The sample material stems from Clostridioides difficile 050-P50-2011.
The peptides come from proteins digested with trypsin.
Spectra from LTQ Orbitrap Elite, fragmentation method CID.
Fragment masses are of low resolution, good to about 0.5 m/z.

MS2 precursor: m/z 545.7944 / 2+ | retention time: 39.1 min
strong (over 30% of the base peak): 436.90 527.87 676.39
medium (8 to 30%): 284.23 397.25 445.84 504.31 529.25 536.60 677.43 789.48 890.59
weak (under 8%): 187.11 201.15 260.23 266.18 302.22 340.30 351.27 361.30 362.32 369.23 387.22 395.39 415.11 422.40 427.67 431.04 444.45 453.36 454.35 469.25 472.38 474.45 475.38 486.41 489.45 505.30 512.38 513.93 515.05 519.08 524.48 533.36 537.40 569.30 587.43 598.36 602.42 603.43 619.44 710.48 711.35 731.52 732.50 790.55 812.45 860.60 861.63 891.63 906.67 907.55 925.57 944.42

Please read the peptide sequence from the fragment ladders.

In neutral form, the 2+ precursor at m/z 545.7944 has a mass of 1089.574 Da.

y fragments, read from the C-terminus, starting with one water and one proton (19.018):
y2 260.23: +241.21 = a gap (could be K/Q + L/I, in either order)
y4 504.31: +244.08 = a gap (could be D + E, or F + P, or L/I + M, or M(+15.99) + P, in either order)
y5 619.44: +115.13 = D
y6 676.39: +56.95 = G
y7 789.48: +113.09 = L/I
y8 890.59: +101.11 = T
Gap from the last y ion to MH+: 199.99 = a gap (could be A + E, or C + P, or L/I + S, or T + V, in either order)

We read the b series from the N-terminus, starting from a proton (1.007):
b2 201.15: +200.14 = a gap (could be A + E, or C + P, or L/I + S, or T + V, in either order)
b3 302.22: +101.07 = T
b5 472.38: +170.16 = a gap (could be A + V, or G + L/I, in either order)
b6 587.43: +115.05 = D
b(n) 944.42: +356.99 = an unresolved gap
MH+ minus water minus the last b ion: 128.15 = K/Q

Across the two ladders, b 944.42 to the complement of y 260.23: 113.06 = L/I

Reading, N- to C-terminus: [200.14]TLGD[244.08]L(K/Q) (unresolved stretches are given as masses). L stands for leucine or isoleucine, which have the same mass.

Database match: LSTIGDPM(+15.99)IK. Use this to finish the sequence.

The gap of 200.14 is LS, calculated 200.116.
The gap of 244.08 is PM(+15.99), calculated 244.088.
The whole peptide comes to 1089.574 Da, against 1089.574 measured.

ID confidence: very high
What each peak is: 201.15 is b2 | 260.23 is y2 | 284.23 is b3-H2O | 302.22 is b3 | 387.22 is a4 | 397.25 is b4-H2O | 436.90 is y8-H2O^2 | 445.84 is y8^2 | 472.38 is b5 | 504.31 is y4 | 505.30 is y4 13C | 536.60 is precursor-H2O^2 | 587.43 is b6 | 602.42 is y5-NH3 | 619.44 is y5 | 676.39 is y6 | 677.43 is y6 13C | 789.48 is y7 | 790.55 is y7 13C | 890.59 is y8 | 891.63 is y8 13C | 944.42 is b9